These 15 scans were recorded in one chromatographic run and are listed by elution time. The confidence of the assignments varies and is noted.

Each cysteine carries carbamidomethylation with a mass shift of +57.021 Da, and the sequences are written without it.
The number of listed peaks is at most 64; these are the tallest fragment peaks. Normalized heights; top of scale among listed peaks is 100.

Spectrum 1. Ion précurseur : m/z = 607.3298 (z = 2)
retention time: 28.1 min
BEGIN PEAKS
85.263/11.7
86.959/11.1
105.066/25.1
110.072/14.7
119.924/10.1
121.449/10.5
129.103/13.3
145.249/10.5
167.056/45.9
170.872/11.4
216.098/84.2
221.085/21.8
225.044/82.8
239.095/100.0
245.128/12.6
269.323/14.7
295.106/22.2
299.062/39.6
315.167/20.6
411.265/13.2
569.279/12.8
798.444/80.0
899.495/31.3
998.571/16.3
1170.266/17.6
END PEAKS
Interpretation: SQVTPSPDRVK (prob. 90%)
Explained intensity: 33%
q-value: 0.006
Assigned peaks:
216.10: b2
798.44: y7
899.50: y8
315.17: b3
998.57: y9
129.10: y1-H2O

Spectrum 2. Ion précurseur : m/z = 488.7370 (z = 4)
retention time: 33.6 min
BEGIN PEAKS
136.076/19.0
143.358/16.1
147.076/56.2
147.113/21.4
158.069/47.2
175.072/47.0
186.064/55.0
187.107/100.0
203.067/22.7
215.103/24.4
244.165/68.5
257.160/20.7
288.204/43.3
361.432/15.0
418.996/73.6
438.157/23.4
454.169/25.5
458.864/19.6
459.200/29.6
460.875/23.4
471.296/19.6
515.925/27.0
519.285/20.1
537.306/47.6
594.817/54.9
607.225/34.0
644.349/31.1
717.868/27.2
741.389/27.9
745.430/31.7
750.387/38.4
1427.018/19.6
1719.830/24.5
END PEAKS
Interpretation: SSDVEM[+15.9949]VDAEKSSAKQPK (prob. 90%)
Explained intensity: 33%
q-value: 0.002
Assigned peaks:
244.17: y2
147.08: a2
594.82: y11(2+)
537.31: y10(2+)
175.07: b2
745.43: y7
644.35: y12(2+)
717.87: y13(2+)
147.11: y1

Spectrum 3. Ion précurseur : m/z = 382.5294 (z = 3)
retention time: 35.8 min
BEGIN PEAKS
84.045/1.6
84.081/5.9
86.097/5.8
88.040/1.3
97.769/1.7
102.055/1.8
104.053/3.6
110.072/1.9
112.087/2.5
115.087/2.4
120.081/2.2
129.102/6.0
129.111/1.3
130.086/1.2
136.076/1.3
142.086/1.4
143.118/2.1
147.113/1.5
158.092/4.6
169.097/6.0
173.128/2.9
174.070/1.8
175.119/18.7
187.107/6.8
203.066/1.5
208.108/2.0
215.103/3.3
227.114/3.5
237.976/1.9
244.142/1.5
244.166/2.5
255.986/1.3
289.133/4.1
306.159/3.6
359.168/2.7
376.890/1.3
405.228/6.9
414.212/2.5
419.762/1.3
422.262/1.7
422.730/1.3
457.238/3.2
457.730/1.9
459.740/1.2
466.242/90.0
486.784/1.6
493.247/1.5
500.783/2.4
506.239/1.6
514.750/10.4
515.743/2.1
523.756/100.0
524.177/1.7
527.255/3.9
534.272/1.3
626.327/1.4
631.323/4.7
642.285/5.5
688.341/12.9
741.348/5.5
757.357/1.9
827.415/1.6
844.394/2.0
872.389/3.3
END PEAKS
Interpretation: VDSRGPEVMR (prob. 99%)
Explained intensity: 77%
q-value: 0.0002
Assigned peaks:
523.76: y9(2+)
466.24: y8(2+)
175.12: y1
688.34: y6
514.75: y9-H2O(2+)
405.23: y3
187.11: a2
741.35: b7
631.32: y5
158.09: y1-NH3
289.13: y2-NH3
306.16: y2
104.05: imm(M)
215.10: b2
457.24: y8-H2O(2+)
359.17: internal-DSR
112.09: imm(R-NH3)
414.21: y7-NH3(2+)
457.73: y8-NH3(2+)
102.06: imm(E)
84.05: imm(E-H2O)
827.42: y7-NH3
203.07: internal-DS
244.14: internal-SR
534.27: y4
422.73: y7(2+)
88.04: imm(D)

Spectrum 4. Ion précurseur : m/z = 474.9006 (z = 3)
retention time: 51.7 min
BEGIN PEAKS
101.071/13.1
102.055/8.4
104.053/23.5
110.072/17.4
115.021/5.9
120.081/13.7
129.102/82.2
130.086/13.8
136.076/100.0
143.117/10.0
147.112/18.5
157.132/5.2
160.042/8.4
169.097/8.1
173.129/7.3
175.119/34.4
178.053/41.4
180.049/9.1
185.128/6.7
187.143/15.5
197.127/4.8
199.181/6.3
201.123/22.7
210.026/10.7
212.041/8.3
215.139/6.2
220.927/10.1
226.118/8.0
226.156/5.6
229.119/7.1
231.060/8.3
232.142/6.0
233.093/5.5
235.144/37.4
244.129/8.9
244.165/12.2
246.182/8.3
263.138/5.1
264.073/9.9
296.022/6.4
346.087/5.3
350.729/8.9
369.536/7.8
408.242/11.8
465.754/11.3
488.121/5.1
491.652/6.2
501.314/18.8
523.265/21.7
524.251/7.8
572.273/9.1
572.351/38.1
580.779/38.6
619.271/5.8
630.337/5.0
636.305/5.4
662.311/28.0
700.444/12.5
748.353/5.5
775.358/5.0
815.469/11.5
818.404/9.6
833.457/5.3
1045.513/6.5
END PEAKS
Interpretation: VYDDDDKANLVR (prob. 99%)
Explained intensity: 45%
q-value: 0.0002
Assigned peaks:
136.08: imm(Y)
580.78: y10(2+)
572.35: y5
235.14: a2
175.12: y1
662.31: y11(2+)
523.27: y9(2+)
501.31: y4
700.44: y6
408.24: y7(2+)
815.47: y7
465.75: y8(2+)
572.27: y10-NH3(2+)
244.13: internal-DK
350.73: y6(2+)
231.06: internal-DD
1045.51: y9
346.09: internal-DDD
263.14: b2

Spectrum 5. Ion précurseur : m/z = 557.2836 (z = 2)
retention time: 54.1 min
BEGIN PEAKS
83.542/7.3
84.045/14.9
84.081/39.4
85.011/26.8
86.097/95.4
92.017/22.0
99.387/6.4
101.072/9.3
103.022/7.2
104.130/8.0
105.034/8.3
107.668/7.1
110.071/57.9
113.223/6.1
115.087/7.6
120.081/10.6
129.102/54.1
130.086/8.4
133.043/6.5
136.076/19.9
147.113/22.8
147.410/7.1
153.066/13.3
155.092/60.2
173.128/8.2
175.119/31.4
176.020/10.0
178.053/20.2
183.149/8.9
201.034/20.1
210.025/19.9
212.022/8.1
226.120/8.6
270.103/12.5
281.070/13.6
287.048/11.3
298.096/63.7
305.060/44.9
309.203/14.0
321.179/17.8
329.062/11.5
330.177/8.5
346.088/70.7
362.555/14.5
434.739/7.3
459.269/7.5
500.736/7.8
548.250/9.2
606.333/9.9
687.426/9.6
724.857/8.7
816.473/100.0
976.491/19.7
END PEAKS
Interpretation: HCPIFAVNR (prob. 98%)
Explained intensity: 37%
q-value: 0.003
Assigned peaks:
816.47: y7
86.10: imm(L/I)
298.10: b2
110.07: imm(H)
175.12: y1
976.49: y8
270.10: a2
120.08: imm(F)
606.33: y5
459.27: y4
133.04: imm(C(cam))

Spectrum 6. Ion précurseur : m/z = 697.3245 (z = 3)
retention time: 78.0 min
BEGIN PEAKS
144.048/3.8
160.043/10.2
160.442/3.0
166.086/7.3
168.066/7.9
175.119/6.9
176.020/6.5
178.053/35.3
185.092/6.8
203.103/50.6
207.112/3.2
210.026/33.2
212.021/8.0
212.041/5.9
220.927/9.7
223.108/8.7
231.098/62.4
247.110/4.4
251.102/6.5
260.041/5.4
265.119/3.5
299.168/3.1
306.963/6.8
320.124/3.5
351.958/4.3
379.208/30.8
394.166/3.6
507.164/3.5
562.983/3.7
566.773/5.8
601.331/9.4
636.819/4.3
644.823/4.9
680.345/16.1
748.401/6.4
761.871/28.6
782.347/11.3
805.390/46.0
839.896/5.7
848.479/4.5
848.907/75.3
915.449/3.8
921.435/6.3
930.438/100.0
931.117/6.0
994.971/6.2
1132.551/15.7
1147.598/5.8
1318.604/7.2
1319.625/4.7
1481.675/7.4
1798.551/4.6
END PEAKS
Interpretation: TEYSSYARPGPVGSGSDFGR (prob. 99%)
Explained intensity: 67%
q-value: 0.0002
Assigned peaks:
930.44: y18(2+)
848.91: y17(2+)
231.10: b2
203.10: a2
805.39: y16(2+)
379.21: y3
761.87: y15(2+)
680.35: y14(2+)
1132.55: y12
782.35: y8
223.11: internal-YS-CO
175.12: y1
251.10: internal-YS
921.44: y18-H2O(2+)
994.97: y19(2+)
566.77: y12(2+)
839.90: y17-H2O(2+)
644.82: y13(2+)
394.17: b3
320.12: internal-DFG

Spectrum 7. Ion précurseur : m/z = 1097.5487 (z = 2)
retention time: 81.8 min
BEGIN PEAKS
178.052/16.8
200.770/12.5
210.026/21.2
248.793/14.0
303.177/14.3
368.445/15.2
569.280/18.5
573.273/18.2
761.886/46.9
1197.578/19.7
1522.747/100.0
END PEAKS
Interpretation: VVDAMGVPIDGKGALSDHEQR (prob. 90%)
Explained intensity: 73%
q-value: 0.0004
Assigned peaks:
1522.75: y14
761.89: y14(2+)
1197.58: y11
569.28: y4
573.27: b6
303.18: y2

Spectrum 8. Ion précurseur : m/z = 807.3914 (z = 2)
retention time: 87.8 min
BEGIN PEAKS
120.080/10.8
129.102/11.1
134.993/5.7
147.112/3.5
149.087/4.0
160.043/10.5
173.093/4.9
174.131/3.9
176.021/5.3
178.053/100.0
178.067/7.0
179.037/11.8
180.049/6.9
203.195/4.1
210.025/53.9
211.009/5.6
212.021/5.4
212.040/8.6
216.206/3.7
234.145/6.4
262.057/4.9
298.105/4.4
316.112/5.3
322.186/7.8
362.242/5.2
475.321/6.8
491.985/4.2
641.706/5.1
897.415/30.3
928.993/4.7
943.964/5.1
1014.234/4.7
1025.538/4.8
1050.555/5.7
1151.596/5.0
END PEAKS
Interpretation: EADFTTDDMILSKK (prob. 90%)
Explained intensity: 17%
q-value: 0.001
Assigned peaks:
129.10: y1-H2O
120.08: imm(F)
475.32: y4
1050.56: y9
316.11: b3
362.24: y3
1151.60: y10
173.09: a2
298.11: b3-H2O
147.11: y1

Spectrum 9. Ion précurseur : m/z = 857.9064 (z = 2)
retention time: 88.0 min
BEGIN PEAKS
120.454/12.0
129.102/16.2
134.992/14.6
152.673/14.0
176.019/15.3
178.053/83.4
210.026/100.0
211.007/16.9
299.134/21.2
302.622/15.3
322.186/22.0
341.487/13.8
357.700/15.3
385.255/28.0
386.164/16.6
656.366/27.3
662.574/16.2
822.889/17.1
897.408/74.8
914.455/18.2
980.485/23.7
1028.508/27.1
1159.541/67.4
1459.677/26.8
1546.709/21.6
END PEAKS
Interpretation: APSNSVMNEEGVDLPR (prob. 90%)
Explained intensity: 35%
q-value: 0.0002
Assigned peaks:
1159.54: y10
385.26: y3
656.37: y6
1028.51: y9
1459.68: y13
1546.71: y14
299.13: internal-PSN
914.46: y8
386.16: internal-PSNS

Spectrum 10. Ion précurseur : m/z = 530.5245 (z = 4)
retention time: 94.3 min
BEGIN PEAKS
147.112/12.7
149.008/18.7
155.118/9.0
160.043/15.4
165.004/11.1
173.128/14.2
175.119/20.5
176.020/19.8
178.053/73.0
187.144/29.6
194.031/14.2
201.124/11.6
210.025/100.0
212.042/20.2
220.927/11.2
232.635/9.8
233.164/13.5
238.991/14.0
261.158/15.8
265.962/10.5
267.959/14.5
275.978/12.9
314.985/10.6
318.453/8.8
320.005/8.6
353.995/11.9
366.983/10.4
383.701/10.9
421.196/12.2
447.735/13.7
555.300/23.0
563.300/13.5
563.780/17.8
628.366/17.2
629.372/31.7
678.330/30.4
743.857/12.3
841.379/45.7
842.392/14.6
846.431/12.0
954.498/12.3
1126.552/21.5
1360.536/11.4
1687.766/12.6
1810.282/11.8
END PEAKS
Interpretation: HKFAAPNQVATIYDMKER (prob. 90%)
Explained intensity: 25%
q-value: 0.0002
Assigned peaks:
841.38: y6
678.33: y5
555.30: b5
1126.55: y9
175.12: y1
563.78: y9(2+)
447.74: b8(2+)
563.30: y4
421.20: y6(2+)
383.70: b7(2+)

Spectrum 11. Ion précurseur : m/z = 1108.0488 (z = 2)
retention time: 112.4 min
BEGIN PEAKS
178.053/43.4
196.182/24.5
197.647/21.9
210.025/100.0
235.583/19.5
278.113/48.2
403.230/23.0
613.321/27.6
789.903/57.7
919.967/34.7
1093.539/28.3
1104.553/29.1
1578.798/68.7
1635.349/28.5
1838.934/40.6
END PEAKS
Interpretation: YNVPYPTLYAIESENKDAK (prob. 60%)
Assigned peaks:
1578.80: y14
789.90: y14(2+)
278.11: b2
919.97: y16(2+)
1104.55: y10
1093.54: b9-H2O

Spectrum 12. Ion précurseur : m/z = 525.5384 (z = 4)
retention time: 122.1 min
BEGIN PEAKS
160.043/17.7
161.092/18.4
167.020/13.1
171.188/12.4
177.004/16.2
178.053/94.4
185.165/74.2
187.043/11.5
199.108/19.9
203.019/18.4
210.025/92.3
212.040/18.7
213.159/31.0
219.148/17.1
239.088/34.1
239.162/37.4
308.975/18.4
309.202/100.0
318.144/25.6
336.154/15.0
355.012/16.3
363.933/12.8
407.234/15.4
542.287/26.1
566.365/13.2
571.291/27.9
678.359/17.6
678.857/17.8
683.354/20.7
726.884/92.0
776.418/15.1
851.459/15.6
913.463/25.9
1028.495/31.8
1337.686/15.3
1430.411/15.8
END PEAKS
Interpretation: LVTSFVPTLLDNKEMHVR (prob. 90%)
Explained intensity: 39%
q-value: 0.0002
Assigned peaks:
726.88: y12(2+)
185.17: a2
1028.50: y8
213.16: b2
571.29: y9(2+)
542.29: y4
913.46: y7
318.14: internal-TSF-H2O
678.86: y11(2+) M+1
678.36: y11(2+)
1337.69: y11-H2O
776.42: y13(2+)
336.15: internal-TSF

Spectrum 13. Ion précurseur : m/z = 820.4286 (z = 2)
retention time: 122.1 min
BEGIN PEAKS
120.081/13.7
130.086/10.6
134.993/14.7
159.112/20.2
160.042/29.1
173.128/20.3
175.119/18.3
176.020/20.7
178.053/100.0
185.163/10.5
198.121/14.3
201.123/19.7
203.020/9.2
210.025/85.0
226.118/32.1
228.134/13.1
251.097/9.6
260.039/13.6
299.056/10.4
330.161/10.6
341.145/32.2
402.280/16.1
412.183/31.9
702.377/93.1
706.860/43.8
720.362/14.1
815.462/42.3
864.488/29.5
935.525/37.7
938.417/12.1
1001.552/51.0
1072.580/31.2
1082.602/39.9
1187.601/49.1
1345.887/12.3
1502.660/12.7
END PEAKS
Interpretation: LNPQDAWLPITESR (prob. 99%)
Explained intensity: 35%
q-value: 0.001
Assigned peaks:
702.38: y6
1187.60: y10
706.86: y12(2+)
815.46: y7
341.15: internal-PQD
412.18: internal-PQDA
1072.58: y9
175.12: y1
228.13: b2

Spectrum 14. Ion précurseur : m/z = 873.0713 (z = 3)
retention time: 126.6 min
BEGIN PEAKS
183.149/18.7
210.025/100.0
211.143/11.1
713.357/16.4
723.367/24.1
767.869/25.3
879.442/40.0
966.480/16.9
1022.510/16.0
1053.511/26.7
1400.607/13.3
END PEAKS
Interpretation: QVESTPAPFTQACFSSPSQCFLK (prob. 60%)
Assigned peaks:
879.44: y7
1053.51: y9
966.48: y8
713.36: b7
1400.61: b13-NH3

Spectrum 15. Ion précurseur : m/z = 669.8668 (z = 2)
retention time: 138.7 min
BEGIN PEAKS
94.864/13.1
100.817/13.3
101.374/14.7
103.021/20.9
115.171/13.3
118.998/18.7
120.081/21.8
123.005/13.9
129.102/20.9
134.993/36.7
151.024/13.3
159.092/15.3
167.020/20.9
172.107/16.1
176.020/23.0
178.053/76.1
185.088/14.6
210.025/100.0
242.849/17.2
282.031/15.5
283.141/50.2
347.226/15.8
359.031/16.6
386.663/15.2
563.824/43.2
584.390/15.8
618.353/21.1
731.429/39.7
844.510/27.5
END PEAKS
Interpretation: [-17.0265]-QTPGQLLEAALSK (prob. 90%)
Explained intensity: 23%
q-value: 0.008
Assigned peaks:
563.82: y11(2+)
731.43: y7
844.51: y8
618.35: y6
129.10: y1-H2O
347.23: y3

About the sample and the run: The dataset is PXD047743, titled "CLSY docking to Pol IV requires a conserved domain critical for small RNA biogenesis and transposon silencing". Sampled organism(s): Arabidopsis thaliana. Immunoprecipitation and mass spectrometry of Pol IV complexes from Arabidopsis flowers. NRPD1-3xFLAG variants (wild type, CYC to AAA, YPMF to AAAA) were expressed in nrpd1-3 mutants to test association with CLSY proteins. Non-transgenic wild type controls were used for CLSY IPs. Flower tissue immunoprecipitation, methanol/ammonium acetate precipitation, reduction, alkylation, trypsin digestion; Easy-nanoLC-1000 coupled to Q-Exactive Plus, data-dependent acquisition, 160 min gradient. Conditions of this sample: material: flowers, immunoprecipitated. The protein sample was treated with trypsin for digestion.